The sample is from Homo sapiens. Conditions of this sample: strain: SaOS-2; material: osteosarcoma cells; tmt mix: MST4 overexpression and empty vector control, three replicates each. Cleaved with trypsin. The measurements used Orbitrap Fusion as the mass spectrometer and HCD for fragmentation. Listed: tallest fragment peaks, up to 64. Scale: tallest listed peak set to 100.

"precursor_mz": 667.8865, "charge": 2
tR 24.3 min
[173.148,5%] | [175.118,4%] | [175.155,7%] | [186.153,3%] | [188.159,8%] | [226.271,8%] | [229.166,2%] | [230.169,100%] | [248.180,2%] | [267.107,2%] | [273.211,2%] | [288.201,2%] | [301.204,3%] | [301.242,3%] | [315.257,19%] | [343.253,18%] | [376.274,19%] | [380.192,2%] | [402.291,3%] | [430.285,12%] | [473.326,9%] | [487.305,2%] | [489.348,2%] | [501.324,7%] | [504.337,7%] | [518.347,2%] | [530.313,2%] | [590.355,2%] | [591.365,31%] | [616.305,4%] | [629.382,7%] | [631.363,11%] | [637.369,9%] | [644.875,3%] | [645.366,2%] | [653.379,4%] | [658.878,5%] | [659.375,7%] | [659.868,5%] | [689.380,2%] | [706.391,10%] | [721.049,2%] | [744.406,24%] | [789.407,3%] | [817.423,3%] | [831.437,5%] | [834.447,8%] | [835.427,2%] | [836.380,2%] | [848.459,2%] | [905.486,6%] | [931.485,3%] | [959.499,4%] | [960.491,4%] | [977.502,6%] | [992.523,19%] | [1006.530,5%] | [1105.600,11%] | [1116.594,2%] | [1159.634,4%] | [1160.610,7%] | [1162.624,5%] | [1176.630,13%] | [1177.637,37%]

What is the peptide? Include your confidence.
[TMT6plex]-LSAQDSQK[TMT6plex] 99%

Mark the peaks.
mz,ion
376.274,y1
504.337,y2
591.365,y3
706.391,y4
834.447,y5
905.486,y6
992.523,y7
343.253,b1
430.285,b2
501.324,b3
629.382,b4
744.406,b5
831.437,b6
959.499,b7
487.305,y2-17
817.423,y5-17
315.257,a1
402.291,a2
473.326,a3
658.878,p-18^2
659.375,p-17^2
230.169,whole tag